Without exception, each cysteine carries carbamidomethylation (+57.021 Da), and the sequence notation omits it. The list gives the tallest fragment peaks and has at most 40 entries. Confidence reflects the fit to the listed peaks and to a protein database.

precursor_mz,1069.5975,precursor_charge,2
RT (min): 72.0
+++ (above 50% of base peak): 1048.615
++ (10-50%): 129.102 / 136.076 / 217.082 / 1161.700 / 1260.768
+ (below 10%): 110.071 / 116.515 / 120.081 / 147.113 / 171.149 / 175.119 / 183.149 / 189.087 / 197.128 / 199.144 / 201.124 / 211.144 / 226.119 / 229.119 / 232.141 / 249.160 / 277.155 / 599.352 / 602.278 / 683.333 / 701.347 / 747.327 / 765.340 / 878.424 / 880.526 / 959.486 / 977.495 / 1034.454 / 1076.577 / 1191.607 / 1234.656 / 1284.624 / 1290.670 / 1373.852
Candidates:
1) YIDTGSQLVIPAPLAPEVVR [90%]
PTMs: none | Elemental formula: C98H160N24O29 | Error: +1.0 ppm | Matched intensity: 76% | Neutral mass: 2137.180 Da | Residues the ladder does not order: Y1-I2, D3-Q7, P11-A12, P13-A15, P16-V19
Explained peaks: 136.076 imm Y, 171.149 internal-VV-CO, 175.119 y1, 183.149 internal-IP-CO, 189.087 internal-DT-CO, 199.144 internal-VV, 201.124 internal-ID-CO, 211.144 internal-IP, 217.082 internal-DT, 229.119 internal-ID, 249.160 a2, 277.155 b2, 599.352 y5, 747.327 b7-H2O, 765.340 b7, 878.424 b8, 880.526 y8, 959.486 b9-H2O, 977.495 b9, 1048.615 y10, 1161.700 y11, 1260.768 y12, 1373.852 y13

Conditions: Digestion enzyme: trypsin. Instrument: Orbitrap Exploris 480, HCD.